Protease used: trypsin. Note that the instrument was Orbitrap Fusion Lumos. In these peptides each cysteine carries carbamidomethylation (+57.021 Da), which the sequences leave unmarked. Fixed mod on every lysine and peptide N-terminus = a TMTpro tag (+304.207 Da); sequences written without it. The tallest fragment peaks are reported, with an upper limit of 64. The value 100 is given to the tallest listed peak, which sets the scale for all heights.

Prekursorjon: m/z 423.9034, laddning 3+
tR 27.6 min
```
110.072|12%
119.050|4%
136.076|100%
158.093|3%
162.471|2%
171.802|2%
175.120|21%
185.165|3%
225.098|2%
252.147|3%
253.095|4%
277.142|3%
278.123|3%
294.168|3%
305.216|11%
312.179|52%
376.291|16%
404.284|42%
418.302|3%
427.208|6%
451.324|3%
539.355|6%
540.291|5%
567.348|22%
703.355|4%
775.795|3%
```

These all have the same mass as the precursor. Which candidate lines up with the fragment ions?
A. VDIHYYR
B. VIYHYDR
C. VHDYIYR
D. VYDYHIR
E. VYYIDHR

Select E (VYYIDHR). Compare the matched b and y ions: 2 for A, 2 for B, 2 for C, 4 for D and 7 for E.

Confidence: very strong, 99%
Marked peaks: 110.072 imm H, 136.076 imm Y, 158.093 y1-NH3, 175.120 y1, 225.098 internal DH-CO, 253.095 internal DH, 294.168 y2-H2O, 305.216 tag ion, 312.179 y2, 376.291 a1, 404.284 b1, 427.208 y3, 539.355 a2, 540.291 y4, 567.348 b2, 703.355 y5